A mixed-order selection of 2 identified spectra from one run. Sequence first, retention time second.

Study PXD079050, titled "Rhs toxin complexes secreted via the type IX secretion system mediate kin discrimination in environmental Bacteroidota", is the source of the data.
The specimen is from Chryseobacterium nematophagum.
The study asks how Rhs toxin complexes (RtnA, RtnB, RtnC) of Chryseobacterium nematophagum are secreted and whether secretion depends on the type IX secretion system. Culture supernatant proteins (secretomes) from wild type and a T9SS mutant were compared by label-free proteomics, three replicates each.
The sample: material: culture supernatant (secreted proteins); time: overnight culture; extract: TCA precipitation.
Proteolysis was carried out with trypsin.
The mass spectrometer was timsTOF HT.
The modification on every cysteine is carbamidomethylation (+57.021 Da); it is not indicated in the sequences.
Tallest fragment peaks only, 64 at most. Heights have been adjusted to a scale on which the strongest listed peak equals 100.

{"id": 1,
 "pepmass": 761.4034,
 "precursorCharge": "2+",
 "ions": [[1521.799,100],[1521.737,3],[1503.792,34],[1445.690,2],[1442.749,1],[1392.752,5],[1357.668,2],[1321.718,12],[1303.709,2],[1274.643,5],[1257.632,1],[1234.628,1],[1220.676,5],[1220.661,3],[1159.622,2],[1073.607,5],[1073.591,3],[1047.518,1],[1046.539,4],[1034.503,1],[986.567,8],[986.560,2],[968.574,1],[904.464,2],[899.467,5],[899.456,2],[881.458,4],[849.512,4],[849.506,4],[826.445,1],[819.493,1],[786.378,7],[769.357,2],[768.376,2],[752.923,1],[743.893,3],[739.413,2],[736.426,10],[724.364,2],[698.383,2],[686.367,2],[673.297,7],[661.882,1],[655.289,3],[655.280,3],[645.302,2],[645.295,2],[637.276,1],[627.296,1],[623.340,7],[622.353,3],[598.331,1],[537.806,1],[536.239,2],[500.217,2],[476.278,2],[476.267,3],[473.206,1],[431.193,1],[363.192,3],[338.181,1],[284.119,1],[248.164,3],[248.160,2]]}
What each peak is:
1521.799: prec
1321.718: y11
736.426: y6
986.567: y8
673.297: b6
786.378: b7
623.340: y5
899.467: b8
1274.643: b11
1073.607: y9
1392.752: y12
1046.539: b9
881.458: b8-H2O
849.506: y7
1220.661: y10
476.267: y4
363.192: y3
655.280: b6-H2O
768.376: b7-H2O
1303.709: y11-H2O
1159.622: b10
536.239: b5
645.302: a6
1357.668: b12-H2O
248.160: y2
1257.632: b11-NH3
431.193: b4-H2O
284.119: b3-H2O
338.181: int SHI
968.574: y8-H2O
Peptide call: EATFSHILFLN(deam)TK
Conf.: 0.99
RT: 47.7 min

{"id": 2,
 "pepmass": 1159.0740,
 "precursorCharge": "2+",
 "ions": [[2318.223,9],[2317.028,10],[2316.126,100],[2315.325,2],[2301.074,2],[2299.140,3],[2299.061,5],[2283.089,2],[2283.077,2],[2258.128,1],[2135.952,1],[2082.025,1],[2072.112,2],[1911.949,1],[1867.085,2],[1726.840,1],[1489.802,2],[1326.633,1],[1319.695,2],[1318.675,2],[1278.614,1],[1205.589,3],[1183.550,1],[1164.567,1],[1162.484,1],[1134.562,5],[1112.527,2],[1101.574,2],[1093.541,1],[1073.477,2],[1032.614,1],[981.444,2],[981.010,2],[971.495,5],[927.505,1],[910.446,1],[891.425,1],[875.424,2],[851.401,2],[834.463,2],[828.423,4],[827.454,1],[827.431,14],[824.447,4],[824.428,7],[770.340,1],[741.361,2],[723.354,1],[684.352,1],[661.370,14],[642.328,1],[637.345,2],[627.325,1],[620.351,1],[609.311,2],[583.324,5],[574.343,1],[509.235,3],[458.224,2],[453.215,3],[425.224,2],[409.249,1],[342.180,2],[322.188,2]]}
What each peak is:
2316.126: prec
661.370: y5
824.428: y6
1134.562: y8
971.495: y7
1205.589: y9
453.215: b4-H2O
981.444: b9-NH3
1318.675: y10
741.361: b7
609.311: b6-H2O
322.188: y2
851.401: b8-H2O
1164.567: b11-H2O
1093.541: b10-H2O
627.325: b6
723.354: b7-H2O
Peptide call: EPMIGVNQELAYFYPELFR picked at isotope +1
Conf.: 0.90
RT: 67.6 min